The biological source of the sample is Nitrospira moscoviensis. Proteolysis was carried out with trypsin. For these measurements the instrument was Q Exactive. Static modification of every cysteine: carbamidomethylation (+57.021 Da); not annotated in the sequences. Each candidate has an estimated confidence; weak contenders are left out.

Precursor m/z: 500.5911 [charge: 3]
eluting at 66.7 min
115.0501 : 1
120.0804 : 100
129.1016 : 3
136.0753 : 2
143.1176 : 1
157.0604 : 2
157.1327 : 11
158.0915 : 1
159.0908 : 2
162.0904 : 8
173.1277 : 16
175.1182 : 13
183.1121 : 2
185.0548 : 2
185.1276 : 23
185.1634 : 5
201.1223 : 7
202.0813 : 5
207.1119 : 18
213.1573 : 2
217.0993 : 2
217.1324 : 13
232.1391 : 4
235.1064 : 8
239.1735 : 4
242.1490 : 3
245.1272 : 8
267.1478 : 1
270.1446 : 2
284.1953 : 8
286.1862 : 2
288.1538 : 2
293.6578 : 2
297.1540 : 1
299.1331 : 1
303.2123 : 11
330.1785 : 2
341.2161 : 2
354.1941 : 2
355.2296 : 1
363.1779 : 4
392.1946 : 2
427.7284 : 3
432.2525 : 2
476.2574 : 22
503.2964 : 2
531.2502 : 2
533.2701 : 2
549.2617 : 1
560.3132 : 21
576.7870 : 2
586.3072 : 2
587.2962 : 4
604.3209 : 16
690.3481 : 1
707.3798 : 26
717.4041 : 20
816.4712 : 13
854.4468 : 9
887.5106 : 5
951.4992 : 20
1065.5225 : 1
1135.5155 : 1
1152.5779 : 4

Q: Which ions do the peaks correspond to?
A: {"175.1182": "y1", "303.2123": "y2", "432.2525": "y3", "503.2964": "y4", "560.3132": "y5", "707.3798": "y6", "354.1941": "y6²⁺", "854.4468": "y7", "427.7284": "y7²⁺", "951.4992": "y8", "476.2574": "y8²⁺", "533.2701": "y9²⁺", "1152.5779": "y10", "576.7870": "y10²⁺", "235.1064": "b2", "549.2617": "b5", "158.0915": "y1-NH3", "286.1862": "y2-NH3", "690.3481": "y6-NH3", "217.0993": "b2-H2O", "330.1785": "b3-H2O", "531.2502": "b5-H2O", "207.1119": "a2", "173.1277": "int. SI-CO", "183.1121": "int. SI-H2O", "201.1223": "int. SI", "202.0813": "int. SN", "217.1324": "int. PF-CO", "245.1272": "int. PF", "270.1446": "int. SIS-H2O", "288.1538": "int. SIS", "299.1331": "int. SNP", "392.1946": "int. PFF", "120.0804": "immonium F"}

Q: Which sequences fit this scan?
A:
1) FSISNPFFGAEKR 0.99

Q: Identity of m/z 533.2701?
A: It is y9²⁺ at m/z 533.2701: the last 9 residues (NPFFGAEKR), charge 2+.

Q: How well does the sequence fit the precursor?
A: The calculated m/z comes out at 500.5929, for an error of -3.6 ppm.

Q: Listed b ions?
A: b2 and b5.